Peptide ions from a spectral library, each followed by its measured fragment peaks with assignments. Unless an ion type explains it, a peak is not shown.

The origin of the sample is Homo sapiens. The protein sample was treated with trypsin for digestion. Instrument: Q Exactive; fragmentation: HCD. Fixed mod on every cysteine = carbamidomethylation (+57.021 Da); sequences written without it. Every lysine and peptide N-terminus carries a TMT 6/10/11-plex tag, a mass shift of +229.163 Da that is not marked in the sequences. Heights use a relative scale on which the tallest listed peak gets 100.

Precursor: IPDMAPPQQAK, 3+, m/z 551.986
101.072|11 [imm(Q)]
104.053|9 [imm(M)]
195.114|10 [internal-PP]
226.119|21 [internal-PQ]
230.171|100 [tag ion]
315.260|32 [a1]
323.171|10 [internal-PPQ]
343.254|64 [b1]
376.277|90 [y1]
400.746|17 [y5++]
447.314|100 [y2]
449.272|47 [y6++]
555.336|73 [b3]
558.349|15 [y3-NH3]
575.373|41 [y3]
658.381|10 [a4]
686.378|67 [b4]
703.435|20 [y4]
729.417|21 [a5]
757.412|55 [b5]
800.483|34 [y5]
ID confidence: 99%